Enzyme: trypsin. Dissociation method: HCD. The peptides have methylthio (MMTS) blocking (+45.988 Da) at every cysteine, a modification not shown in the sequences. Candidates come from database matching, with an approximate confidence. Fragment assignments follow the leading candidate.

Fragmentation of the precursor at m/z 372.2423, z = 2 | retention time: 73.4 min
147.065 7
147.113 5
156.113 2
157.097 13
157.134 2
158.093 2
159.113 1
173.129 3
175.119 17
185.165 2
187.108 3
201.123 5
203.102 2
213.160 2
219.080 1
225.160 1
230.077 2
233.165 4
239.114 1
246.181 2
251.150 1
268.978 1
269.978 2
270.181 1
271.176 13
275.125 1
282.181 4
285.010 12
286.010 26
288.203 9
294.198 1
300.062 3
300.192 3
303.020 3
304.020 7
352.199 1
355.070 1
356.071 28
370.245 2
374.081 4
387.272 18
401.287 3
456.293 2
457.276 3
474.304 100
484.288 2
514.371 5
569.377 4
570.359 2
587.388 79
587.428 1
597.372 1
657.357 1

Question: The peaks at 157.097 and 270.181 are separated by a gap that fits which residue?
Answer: The difference is 113.084, which corresponds to leucine or isoleucine (L/I), residue mass 113.084.

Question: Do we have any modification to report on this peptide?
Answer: No, none.

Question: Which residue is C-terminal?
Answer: Arginine, i.e. R.

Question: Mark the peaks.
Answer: 175.119: y1 +R, 288.203: y2 +I, 387.272: y3 +V, 474.304: y4 +S, 587.388: y5 +I, 294.198: y5^2+, 157.097: b2 +GV, 270.181: b3 +I, 158.093: y1-NH3, 271.176: y2-NH3, 370.245: y3-NH3, 456.293: y4-H2O, 457.276: y4-NH3, 570.359: y5-NH3, 159.113: int SV-CO, 173.129: int IS-CO, 185.165: int VI-CO, 187.108: int SV, 201.123: int IS, 213.160: int VI, 282.181: int VIS-H2O, 300.192: int VIS

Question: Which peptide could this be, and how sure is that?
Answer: GVISVIR
How sure: very strong, 99%

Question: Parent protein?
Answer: LINE-1 type transposase domain-containing protein 1 (L1td1, Q587J6), residues 538 to 544 (other genes whose proteins hold it: 1).

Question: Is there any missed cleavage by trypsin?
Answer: Count: 0.

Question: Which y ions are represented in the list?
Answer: y1, y2, y3, y4 and y5.

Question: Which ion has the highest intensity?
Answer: The ion observed at m/z 474.304 is y4. It represents the last 4 residues (SVIR), charge 1+.